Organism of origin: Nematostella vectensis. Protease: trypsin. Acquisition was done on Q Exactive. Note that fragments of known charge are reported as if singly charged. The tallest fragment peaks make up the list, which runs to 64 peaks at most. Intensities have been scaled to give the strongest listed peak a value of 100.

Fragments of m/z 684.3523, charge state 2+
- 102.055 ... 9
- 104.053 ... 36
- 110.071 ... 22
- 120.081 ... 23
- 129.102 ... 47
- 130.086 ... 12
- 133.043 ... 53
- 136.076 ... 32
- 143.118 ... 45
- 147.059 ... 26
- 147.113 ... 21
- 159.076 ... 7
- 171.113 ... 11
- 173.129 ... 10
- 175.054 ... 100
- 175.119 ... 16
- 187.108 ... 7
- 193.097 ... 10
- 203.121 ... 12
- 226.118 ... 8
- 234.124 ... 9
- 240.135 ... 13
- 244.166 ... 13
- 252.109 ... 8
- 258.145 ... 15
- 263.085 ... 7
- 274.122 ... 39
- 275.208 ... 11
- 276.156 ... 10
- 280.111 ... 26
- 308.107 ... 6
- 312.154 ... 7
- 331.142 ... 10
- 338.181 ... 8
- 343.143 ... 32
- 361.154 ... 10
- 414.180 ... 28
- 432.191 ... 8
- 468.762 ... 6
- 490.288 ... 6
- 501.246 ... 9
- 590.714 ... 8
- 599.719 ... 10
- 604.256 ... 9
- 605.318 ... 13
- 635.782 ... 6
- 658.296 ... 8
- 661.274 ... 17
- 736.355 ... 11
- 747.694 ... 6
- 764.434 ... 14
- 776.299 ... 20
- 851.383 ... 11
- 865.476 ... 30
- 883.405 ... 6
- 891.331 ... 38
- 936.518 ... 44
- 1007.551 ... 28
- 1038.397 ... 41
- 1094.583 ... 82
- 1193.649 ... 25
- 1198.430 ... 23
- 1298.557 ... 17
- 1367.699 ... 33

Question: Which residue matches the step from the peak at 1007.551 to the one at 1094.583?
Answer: The match is serine (S): gap 87.032, residue mass 87.032.

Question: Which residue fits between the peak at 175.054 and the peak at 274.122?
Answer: The two peaks differ by 99.068; this matches valine (V), residue mass 99.068.

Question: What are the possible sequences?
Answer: [+43.0058]-MVSAATFQDVKK [85%] or none of these [15%]

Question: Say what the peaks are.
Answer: immonium M at 104.053 | immonium F at 120.081 | y(1)-H2O at 129.102 | y(1)-NH3 at 130.086 | a(1) at 147.059 | y(1) at 147.113 | SA internal at 159.076 | b(1) at 175.054 | VS internal at 187.108 | VSA-H2O internal at 240.135 | VSA internal at 258.145 | b(2) at 274.122 | y(2) at 275.208 | b(3)-H2O at 343.143 | b(3) at 361.154 | b(4)-H2O at 414.180 | b(4) at 432.191 | y(8)++ at 468.762 | y(6) at 764.434 | y(7) at 865.476 | y(8) at 936.518 | y(9) at 1007.551 | y(10) at 1094.583 | y(11) at 1193.649 | parent at 1367.699

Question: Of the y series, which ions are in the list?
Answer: y1, y2, y6, y7, y8, y9, y10 and y11.

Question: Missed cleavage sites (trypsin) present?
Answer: Yes, 1; the enzyme did not cut after K11.

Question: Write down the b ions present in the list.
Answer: b1, b2, b3 and b4.